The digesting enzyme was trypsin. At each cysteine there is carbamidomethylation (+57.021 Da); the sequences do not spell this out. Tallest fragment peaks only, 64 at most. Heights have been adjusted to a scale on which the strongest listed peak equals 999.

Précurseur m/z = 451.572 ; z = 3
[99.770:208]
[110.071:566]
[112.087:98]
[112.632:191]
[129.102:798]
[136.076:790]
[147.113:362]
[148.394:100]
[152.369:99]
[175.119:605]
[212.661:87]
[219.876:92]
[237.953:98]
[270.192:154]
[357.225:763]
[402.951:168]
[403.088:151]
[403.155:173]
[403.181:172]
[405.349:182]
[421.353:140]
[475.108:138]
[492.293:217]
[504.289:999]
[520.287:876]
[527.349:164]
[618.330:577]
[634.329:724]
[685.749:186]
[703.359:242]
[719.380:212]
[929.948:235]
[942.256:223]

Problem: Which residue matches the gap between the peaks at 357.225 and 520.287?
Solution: Subtraction gives 163.062, which matches the residue mass of tyrosine (Y) (163.063).

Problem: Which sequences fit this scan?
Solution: RLSYNTNSNKR (confidence 99%)

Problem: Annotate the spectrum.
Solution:
| m/z | ion |
|---|---|
| 112.087 | immonium R-NH3 |
| 136.076 | immonium Y |
| 175.119 | y1 |
| 270.192 | b2 |
| 357.225 | b3 |
| 492.293 | a4 |
| 504.289 | y4 |
| 520.287 | b4 |
| 618.330 | y5 |
| 634.329 | b5 |
| 719.380 | y6 |